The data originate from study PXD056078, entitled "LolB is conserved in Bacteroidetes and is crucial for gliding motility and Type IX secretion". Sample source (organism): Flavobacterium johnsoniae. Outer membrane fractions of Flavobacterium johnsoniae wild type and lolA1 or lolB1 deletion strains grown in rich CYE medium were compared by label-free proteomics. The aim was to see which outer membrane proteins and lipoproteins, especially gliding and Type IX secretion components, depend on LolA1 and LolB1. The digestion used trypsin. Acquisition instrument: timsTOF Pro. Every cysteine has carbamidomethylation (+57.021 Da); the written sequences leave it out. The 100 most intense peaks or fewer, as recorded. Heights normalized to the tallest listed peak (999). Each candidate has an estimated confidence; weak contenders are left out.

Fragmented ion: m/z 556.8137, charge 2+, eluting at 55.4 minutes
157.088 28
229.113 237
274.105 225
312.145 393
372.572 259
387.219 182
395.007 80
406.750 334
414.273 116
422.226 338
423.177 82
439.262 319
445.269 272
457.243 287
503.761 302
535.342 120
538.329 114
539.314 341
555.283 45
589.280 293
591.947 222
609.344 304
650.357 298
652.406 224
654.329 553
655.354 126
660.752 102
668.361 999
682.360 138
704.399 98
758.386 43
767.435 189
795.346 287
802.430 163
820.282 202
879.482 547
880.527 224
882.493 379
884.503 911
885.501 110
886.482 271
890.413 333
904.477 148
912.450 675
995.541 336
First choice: IDPITQVLDV (prob. 0.99)
Modifications: none
Error: +0.3 ppm
Intensity explained: 32%
Backbone bonds with an ion: 6 of 9
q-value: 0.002
Neutral mass: 1111.613 Da
Peaks accounted for: 445.269 [y_4] | 884.503 [y_8] | 439.262 [b_4] | 668.361 [b_6] | 767.435 [b_7] | 880.527 [b_8] | 995.541 [b_9] | 650.357 [b_6-H2O] | 652.406 [internal PITQVL] | 885.501 [y_8 13C]